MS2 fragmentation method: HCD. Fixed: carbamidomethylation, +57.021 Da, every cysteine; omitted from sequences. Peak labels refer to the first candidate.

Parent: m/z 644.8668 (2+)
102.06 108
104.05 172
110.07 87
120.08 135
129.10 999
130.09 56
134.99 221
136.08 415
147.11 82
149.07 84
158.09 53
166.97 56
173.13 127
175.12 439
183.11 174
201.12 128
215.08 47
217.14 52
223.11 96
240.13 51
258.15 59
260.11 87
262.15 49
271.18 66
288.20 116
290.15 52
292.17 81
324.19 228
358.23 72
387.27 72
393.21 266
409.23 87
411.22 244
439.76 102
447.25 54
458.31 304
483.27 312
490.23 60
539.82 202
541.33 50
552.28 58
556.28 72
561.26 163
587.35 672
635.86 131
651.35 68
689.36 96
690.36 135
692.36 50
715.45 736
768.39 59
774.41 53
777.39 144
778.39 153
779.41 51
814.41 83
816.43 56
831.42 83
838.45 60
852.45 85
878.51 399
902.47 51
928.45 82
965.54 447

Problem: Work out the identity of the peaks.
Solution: 715.45 y6, 587.35 y5, 965.54 y8, 175.12 y1, 136.08 imm(Y), 878.51 y7, 483.27 y8^2, 458.31 y4, 393.21 b4-18, 411.22 b4, 324.19 b3, 539.82 y9^2, 183.11 a2, 635.86 parent-18^2, 201.12 LS internal, 173.13 LS-28 internal, 288.20 y2, 102.06 imm(E), 439.76 y7^2, 831.42 b7, 814.41 b7-17, 292.17 YK internal, 358.23 y6^2, 556.28 b5-18, 387.27 y3, 271.18 y2-17, 158.09 y1-17

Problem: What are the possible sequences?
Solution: {"(pyro)-QVLSYKEAVLR": "99%"}

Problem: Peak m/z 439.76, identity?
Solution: m/z 439.76, ion y7^2, the last 7 residues (YKEAVLR), charge 2+.

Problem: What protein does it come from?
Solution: Cathelicidin antimicrobial peptide (CAMP, P49913), residues 31 to 41.

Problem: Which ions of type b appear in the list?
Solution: b3, b4 and b7.